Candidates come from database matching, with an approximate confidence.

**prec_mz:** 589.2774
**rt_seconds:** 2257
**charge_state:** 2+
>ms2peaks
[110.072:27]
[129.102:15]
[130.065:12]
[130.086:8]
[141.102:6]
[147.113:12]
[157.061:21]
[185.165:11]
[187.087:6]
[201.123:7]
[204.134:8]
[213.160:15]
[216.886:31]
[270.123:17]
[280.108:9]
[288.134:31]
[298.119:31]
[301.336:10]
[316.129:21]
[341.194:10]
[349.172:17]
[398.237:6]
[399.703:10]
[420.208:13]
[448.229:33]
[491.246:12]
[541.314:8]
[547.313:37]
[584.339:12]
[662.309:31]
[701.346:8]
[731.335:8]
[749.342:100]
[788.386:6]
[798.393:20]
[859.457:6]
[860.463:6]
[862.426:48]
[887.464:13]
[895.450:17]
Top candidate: EWISGNAASDK
Confidence: confident
Taxon: Mus musculus
Cleavage: one end was not made by the enzyme
Order taken from the database: E1-W2, G5-N6, S9-D10
Annotated peaks: y1-H2O (129.102), y1-NH3 (130.086), y1 (147.113), IS internal (201.123), a2 (288.134), b2-H2O (298.119), b2 (316.129), y3 (349.172), y4 (420.208), y5 (491.246), y7 (662.309), y8-H2O (731.335), y8 (749.342), y9 (862.426)

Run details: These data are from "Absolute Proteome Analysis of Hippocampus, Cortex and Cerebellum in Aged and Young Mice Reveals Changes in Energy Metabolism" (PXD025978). Biological source: Mus musculus. Label-free total protein approach proteomics comparing young (1 month) and aged (22 month) mouse brains. Hippocampus, frontal cortex and cerebellum from five animals per age group were analysed to assess age-related changes in energy metabolism and neurotransmission proteins. Sample details: strain: C57BL/10J; extract: SDS lysate, MED FASP LysC and trypsin digest. The digest was prepared with trypsin. Data were collected with HCD fragmentation on Q Exactive HF.